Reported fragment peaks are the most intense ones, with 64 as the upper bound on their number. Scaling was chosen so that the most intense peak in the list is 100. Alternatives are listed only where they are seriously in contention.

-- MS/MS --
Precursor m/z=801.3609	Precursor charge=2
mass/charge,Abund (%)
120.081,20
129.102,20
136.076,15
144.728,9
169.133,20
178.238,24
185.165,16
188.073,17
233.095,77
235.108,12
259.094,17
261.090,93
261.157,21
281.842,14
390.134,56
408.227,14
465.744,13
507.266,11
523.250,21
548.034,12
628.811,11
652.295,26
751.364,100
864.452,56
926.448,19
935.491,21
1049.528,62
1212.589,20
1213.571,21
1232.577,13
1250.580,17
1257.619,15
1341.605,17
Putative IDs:
1. MEEYNAIVEDFNK (99%)
Modified residues: none
Molecular formula: C70H104N16O25S
Calculated mass: 1600.7079 Da
Share of listed intensity explained: 71%
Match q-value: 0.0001
Source protein: CDAN1-interacting nuclease 1 (LOC113504767, A0A7E5WQH4)
Protein positions: 19-31
Protein's organism: Trichoplusia ni
Order taken from the database: M1-E2, N12-K13
Annotation:
120.081 → immonium F
129.102 → y1-H2O+
136.076 → immonium Y
233.095 → a2+
259.094 → int EE
261.090 → b2+
261.157 → y2+
390.134 → b3+
408.227 → y3+
523.250 → y4+
652.295 → y5+
751.364 → y6+
864.452 → y7+
935.491 → y8+
1049.528 → y9+
1212.589 → y10+

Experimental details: Species listed for the study: Spodoptera frugiperda and Trichoplusia ni. Recorded for this sample: strain: High Five; material: cells; extract: tryptic peptides, high pH reversed-phase prefractionated; method: MaxQuant Andromeda peak list, HCD FTMS. Protease for the digest: trypsin. The software merged each recognised isotope cluster into one peak at charge 1.